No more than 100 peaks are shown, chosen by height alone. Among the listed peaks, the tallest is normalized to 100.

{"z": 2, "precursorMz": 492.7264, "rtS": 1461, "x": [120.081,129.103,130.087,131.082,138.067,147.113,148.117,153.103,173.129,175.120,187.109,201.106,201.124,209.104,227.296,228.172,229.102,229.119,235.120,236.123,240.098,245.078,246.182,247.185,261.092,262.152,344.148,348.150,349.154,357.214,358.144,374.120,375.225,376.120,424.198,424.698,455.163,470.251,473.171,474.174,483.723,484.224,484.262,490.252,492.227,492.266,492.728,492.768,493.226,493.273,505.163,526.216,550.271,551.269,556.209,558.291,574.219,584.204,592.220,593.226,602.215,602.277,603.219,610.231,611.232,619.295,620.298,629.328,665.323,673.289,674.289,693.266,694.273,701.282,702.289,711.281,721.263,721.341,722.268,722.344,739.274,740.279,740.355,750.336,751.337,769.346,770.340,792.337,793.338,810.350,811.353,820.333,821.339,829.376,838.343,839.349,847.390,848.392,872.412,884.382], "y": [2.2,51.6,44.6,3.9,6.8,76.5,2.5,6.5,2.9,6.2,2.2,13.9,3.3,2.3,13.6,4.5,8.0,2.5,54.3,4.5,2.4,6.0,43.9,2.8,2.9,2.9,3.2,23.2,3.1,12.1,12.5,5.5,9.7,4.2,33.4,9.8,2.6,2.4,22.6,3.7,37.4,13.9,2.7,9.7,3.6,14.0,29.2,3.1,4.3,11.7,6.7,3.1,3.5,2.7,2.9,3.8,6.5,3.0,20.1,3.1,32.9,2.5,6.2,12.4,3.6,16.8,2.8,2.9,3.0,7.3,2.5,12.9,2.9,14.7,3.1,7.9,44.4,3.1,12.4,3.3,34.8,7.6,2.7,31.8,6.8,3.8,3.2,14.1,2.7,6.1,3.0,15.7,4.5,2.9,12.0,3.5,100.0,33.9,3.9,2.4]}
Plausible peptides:
  HPMEDEVK (near certain)
Chemical formula: C41H65N11O15S
Monoisotopic mass: 983.4382 Da
Mass error: +0.0 ppm
Bond coverage: 7 of 7
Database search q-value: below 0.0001
Neutral mass: 983.438 Da
Fragment matches: 129.103 y1-H2O, 130.087 y1-NH3, 147.113 y1, 148.117 y1 13C, 201.106 internal PM-CO, 201.124 internal EV-CO, 228.172 y2-H2O, 229.102 internal PM, 229.119 internal EV, 235.120 b2, 236.123 b2 13C, 245.078 internal ED, 246.182 y2, 247.185 y2 13C, 261.092 internal ME, 344.148 internal DEV, 348.150 b3-H2O, 349.154 b3-H2O 13C, 357.214 y3-H2O, 358.144 internal PME, 374.120 internal EDE, 375.225 y3, 376.120 internal MED, 424.198 y7++, 424.698 y7++ 13C, 473.171 internal PMED, 474.174 internal PMED 13C, 483.723 prec-H2O++, 484.224 prec-H2O++ 13C, 490.252 y4, 492.728 prec++, 493.226 prec++ 13C, 505.163 internal MEDE, 592.220 b5-H2O, 593.226 b5-H2O 13C, 602.215 internal PMEDE, 603.219 internal PMEDE 13C, 610.231 b5, 611.232 b5 13C, 619.295 y5, 620.298 y5 13C, 701.282 internal PMEDEV, 702.289 internal PMEDEV 13C, 711.281 a6, 721.263 b6-H2O, 722.268 b6-H2O 13C, 739.274 b6, 740.279 b6 13C, 750.336 y6, 751.337 y6 13C, 810.350 a7, 811.353 a7 13C, 820.333 b7-H2O, 821.339 b7-H2O 13C, 829.376 y7-H2O, 838.343 b7, 839.349 b7 13C, 847.390 y7, 848.392 y7 13C

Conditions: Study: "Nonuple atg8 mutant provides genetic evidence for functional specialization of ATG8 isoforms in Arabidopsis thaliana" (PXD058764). The origin of the sample is Arabidopsis thaliana. Experimental condition: strain: Col-0; material: seedlings, 7-day-old; extract: streptavidin pull-down of biotinylated proteins, on-bead trypsin digest. The digest was prepared with trypsin. Acquisition: HCD on Orbitrap Exploris 480.